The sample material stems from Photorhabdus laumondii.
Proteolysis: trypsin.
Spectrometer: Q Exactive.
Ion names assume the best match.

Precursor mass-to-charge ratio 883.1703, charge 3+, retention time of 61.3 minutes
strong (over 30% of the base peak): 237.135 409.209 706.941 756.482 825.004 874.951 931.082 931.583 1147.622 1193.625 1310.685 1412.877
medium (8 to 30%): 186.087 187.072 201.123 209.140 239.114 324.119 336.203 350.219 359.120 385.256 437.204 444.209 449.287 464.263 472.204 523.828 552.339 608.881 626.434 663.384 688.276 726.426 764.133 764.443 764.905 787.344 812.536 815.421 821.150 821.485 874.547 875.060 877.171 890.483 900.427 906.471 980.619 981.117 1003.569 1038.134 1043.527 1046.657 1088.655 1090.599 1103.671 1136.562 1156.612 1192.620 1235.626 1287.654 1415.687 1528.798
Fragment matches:
y3+	385.256
y5+	626.434
y7+	812.536
y9+	1046.657
y9++	523.828
y10+	1103.671
y10++	552.339
y11++	608.881
y13+	1412.877
y13++	706.941
y14++	756.482
y15++	825.004
y16++	874.547
y17++	931.082
y18++	980.619
y19++	1038.134
y20++	1088.655
y23+++	821.150
b2+	187.072
b4+	359.120
b5+	472.204
b7+	688.276
b8+	787.344
b9+	900.427
b11+	1136.562
b12+	1235.626
y8-H2O+	931.583
a5+	444.209
precursor-H2O+++	877.171
int VH-CO	209.140
int VH	237.135
int VHV	336.203
int LVH	350.219
int VLVH	449.287
y23+++ isotope	821.485
y16++ isotope	875.060
y18++ isotope	981.117
Ranking:
1. ADGDLTDVLVHVPVIGPHSVIKPLR | 0.99
PTMs: none
Elemental formula: C120H199N33O34
Error: +1.3 ppm
Share of listed intensity explained: 62%
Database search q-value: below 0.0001
Protein: Uncharacterized protein (GPY51_05935, A0A6L9JNW5)
Location: 48-72
Taxon: Photorhabdus laumondii
Observed mass: 2646.489 Da
Probably mixed in: EPDIYGSLTLDDIVSK/2 at m/z 882.95, with y8+ 890.483, y9+ 1003.569, y10+ 1090.599, y11+ 1147.622, y12+ 1310.685